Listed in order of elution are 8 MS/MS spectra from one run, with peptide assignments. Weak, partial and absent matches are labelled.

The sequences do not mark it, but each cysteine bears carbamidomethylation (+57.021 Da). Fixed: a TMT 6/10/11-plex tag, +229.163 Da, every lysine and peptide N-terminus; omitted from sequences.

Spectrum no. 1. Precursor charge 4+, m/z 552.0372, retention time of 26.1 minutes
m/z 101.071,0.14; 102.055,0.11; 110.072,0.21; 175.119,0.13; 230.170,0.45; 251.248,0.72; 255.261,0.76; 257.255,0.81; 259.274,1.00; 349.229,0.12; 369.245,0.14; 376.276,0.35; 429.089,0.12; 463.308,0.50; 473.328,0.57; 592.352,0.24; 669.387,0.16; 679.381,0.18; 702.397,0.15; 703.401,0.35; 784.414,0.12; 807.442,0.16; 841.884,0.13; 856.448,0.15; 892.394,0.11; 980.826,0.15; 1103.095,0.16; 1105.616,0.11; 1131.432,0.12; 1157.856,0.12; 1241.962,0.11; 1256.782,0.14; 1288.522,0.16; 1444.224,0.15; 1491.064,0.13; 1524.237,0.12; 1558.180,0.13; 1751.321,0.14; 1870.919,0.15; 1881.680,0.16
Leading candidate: RPADDQNRTDQSESK
How sure: 99%
Modified residues: only the fixed ones; Elemental formula: C83[13C]8H151N27[15N]2O34; Intensity explained: 24%; Observed mass: 2204.120 Da
Explained peaks: 101.07: imm Q | 102.06: imm E | 230.17: tag ion | 376.28: y1 | 463.31: y2 | 592.35: y3 | 669.39: b4 | 679.38: y4 | 784.41: b5 | 807.44: y5

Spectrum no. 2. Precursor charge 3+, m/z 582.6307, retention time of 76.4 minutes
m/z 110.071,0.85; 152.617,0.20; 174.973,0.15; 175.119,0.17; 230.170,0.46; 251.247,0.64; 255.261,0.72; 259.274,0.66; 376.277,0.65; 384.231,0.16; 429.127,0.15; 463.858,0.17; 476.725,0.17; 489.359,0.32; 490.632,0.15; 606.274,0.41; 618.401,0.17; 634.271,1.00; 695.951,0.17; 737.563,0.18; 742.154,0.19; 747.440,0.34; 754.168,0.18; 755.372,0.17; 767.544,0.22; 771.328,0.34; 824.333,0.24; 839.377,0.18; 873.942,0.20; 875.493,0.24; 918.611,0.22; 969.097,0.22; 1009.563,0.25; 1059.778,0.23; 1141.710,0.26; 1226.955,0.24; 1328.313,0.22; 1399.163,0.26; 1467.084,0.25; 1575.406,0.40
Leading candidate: DCEHEVEEIK
How sure: 90%
Modified residues: only the fixed ones; Elemental formula: C68[13C]8H122N16[15N]2O26S; Intensity explained: 37%; Observed mass: 1744.870 Da
Explained peaks: 110.07: imm H | 230.17: tag ion | 376.28: y1 | 489.36: y2 | 606.27: a3 | 618.40: y3 | 634.27: b3 | 747.44: y4 | 771.33: b4

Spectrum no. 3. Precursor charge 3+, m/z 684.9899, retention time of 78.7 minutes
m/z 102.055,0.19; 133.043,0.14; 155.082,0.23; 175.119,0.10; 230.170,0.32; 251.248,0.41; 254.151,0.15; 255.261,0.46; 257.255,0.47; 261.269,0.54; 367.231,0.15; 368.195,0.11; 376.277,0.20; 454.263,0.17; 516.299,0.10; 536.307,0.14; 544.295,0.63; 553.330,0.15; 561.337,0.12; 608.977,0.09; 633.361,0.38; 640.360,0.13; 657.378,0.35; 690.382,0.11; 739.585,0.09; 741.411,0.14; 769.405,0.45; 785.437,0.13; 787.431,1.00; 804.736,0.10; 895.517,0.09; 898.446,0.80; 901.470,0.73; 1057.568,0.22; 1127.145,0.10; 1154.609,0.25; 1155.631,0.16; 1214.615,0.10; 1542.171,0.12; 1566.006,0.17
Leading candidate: DAQIQCEGECPCK
How sure: 95%
Modified residues: only the fixed ones; Elemental formula: C77[13C]8H139N21[15N]2O29S3; Intensity explained: 25%; Observed mass: 2051.948 Da
Explained peaks: 102.06: imm E | 133.04: imm C(cam) | 230.17: tag ion | 376.28: y1 | 516.30: a3 | 536.31: y2 | 544.30: b3 | 633.36: y3 | 657.38: b4 | 785.44: b5
Further peaks fit a co-eluting peptide: HSVSEEPGVNPETIATR [z=3] - 175.12: y1 | 454.26: b2 | 553.33: b3 | 561.34: y5 | 640.36: b4 | 690.38: y6 | 769.41: b5 | 787.43: y7 | 898.45: b6 | 901.47: y8 | 1057.57: y10

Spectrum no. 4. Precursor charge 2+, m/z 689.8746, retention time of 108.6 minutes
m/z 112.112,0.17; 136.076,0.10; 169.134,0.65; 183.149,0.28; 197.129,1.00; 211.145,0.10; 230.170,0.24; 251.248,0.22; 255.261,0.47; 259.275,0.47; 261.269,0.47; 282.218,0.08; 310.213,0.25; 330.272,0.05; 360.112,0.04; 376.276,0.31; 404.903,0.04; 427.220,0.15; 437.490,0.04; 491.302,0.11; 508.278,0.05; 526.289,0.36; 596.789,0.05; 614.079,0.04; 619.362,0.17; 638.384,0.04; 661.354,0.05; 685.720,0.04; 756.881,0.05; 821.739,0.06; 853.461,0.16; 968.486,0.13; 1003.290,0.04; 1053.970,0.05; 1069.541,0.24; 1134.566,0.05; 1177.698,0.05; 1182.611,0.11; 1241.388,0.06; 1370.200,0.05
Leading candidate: none found
Observed mass: 1377.735 Da

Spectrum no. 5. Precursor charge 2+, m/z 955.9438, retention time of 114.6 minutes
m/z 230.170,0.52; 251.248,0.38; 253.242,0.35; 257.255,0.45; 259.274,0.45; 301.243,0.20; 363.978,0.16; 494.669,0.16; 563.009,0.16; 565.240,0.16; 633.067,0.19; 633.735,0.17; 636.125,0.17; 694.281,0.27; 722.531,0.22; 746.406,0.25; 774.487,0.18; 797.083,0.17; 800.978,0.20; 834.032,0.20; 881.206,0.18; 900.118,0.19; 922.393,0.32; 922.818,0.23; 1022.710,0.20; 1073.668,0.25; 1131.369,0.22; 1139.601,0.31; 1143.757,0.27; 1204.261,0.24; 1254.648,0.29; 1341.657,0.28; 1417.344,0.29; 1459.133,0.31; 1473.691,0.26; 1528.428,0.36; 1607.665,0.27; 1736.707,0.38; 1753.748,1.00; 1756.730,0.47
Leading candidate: VGSLCQDIDECTER
How sure: 75%
Observed mass: 1909.873 Da
Explained peaks: 230.17: tag ion | 301.24: a1 | 565.24: y4 | 694.28: y5 | 746.41: b5 | 922.39: y7

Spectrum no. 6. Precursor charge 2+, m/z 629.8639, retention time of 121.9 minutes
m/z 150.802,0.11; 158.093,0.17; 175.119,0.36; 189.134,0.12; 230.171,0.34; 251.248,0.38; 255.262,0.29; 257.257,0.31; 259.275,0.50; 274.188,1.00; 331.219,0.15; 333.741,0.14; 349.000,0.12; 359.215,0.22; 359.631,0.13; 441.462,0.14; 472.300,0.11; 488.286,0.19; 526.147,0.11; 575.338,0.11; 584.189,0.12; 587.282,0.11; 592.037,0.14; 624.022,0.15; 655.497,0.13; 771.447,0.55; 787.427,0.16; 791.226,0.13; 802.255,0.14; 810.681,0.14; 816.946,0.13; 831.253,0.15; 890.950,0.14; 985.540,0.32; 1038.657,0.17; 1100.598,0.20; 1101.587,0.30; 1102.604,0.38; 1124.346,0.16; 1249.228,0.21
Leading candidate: EILADVDVR
How sure: 65%
Observed mass: 1257.713 Da
Explained peaks: 158.09: y1-NH3 | 175.12: y1 | 230.17: tag ion | 274.19: y2 | 331.22: a1 | 359.22: b1 | 472.30: b2 | 488.29: y4 | 771.45: b5 | 787.43: y7 | 985.54: b7

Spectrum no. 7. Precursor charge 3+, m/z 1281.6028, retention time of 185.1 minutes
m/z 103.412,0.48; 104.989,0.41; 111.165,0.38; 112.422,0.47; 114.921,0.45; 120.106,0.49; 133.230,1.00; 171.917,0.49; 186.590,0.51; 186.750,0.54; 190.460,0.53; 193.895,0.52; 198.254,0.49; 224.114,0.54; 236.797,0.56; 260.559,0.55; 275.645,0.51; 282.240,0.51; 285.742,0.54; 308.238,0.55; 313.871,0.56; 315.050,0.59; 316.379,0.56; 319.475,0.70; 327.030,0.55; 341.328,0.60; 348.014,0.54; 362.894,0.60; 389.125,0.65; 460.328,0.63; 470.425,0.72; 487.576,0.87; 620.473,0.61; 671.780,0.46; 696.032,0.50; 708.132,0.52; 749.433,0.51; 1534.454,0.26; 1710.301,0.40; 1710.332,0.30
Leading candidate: unknown
Observed mass: 3841.787 Da

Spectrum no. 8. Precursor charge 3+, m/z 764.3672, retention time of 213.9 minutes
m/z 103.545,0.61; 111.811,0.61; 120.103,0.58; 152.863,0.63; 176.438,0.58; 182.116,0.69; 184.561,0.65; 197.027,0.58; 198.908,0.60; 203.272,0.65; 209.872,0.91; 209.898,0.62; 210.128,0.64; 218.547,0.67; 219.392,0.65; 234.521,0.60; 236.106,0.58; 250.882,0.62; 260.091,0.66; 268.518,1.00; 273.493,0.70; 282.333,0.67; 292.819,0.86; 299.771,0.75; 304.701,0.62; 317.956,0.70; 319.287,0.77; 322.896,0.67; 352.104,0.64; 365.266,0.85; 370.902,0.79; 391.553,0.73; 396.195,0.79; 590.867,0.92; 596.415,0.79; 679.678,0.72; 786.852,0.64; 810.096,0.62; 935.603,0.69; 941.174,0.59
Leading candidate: not identified
Observed mass: 2290.080 Da

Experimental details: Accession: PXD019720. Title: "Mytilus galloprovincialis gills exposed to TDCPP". The sample under study is from Mytilus galloprovincialis. Sample conditions: run type: fraction series; material: gills; mixed conditions: control, solvent control (acetone) and TDCPP 10 µg/L at 7 and 28 days; extract: high pH reversed-phase peptide fraction; fraction: fraction 1. Proteins were digested with trypsin. What were the spectra measured on? LTQ Orbitrap Elite.